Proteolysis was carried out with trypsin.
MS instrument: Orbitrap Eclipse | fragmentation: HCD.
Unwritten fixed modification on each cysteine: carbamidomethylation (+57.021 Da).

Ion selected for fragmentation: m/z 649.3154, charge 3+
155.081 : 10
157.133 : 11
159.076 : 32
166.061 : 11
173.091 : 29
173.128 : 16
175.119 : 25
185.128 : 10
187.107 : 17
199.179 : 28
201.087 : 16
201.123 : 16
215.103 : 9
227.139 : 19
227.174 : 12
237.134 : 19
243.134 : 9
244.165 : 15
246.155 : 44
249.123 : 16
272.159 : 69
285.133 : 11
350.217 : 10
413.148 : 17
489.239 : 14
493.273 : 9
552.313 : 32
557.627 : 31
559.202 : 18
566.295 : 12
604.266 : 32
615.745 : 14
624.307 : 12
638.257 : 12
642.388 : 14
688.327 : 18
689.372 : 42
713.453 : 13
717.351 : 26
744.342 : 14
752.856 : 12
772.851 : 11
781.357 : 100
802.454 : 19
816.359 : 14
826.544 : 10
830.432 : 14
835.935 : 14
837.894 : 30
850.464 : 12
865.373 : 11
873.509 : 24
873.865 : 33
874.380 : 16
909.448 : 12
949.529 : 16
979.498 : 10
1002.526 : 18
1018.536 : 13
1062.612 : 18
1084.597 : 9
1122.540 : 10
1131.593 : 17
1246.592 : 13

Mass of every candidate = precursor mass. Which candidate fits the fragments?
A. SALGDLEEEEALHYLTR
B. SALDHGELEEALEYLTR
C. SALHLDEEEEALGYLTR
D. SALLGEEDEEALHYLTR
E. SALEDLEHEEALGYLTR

D fits best. b and y ions matched in the spectrum: 11 for A, 5 for B, 5 for C, 15 for D and 5 for E.

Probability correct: 99%
Ions assigned: y13^2+ (781.357); b3 (272.159); y5 (689.372); y4 (552.313); b2 (159.076); y14^2+ (837.894); int. EA-CO (173.091); int. LL-CO (199.179); y1 (175.119); y7 (873.509); y6 (802.454); y8 (1002.526); y11^2+ (688.327); y9 (1131.593); int. EA (201.087); a3 (244.165); y12-NH3^2+ (744.342); y10 (1246.592); y12^2+ (752.856); y9^2+ (566.295); int. LL (227.174); int. AL-CO (157.133); y13-NH3^2+ (772.851); int. AL (185.128)